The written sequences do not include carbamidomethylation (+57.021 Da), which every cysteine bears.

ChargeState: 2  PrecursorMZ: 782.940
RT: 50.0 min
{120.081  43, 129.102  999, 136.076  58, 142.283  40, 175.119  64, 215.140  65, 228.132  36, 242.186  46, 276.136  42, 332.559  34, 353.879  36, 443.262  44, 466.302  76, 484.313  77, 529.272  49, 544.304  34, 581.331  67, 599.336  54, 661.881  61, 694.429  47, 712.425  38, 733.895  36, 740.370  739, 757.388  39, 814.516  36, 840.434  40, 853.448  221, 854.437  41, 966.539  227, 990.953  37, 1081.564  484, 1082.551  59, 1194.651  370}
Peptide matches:
- ELKIDIIPNPQER - almost certain, 99%
Elemental formula: C69H117N19O22
Calculated mass: 1563.8621 Da
Explained intensity: 61%
Precursor neutral mass: 1563.865 Da
Explained peaks:
m/z 175.12: y(1)
m/z 215.14: a(2)
m/z 242.19: internal LK
m/z 466.30: b(4)-H2O
m/z 484.31: b(4)
m/z 529.27: y(4)
m/z 581.33: b(5)-H2O
m/z 599.34: b(5)
m/z 661.88: y(11)++
m/z 712.43: b(6)
m/z 740.37: y(6)
m/z 853.45: y(7)
m/z 966.54: y(8)
m/z 1081.56: y(9)
m/z 1194.65: y(10)

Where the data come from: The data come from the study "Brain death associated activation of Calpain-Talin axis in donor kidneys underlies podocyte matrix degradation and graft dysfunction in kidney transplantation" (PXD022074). Taxonomy: Homo sapiens. Recorded for this sample: run type: fraction series; material: kidney cortex biopsy, pooled; fraction: gel slice 08. The peptides come from proteins digested with trypsin. The mass spectrometer used for acquisition was Q Exactive HF.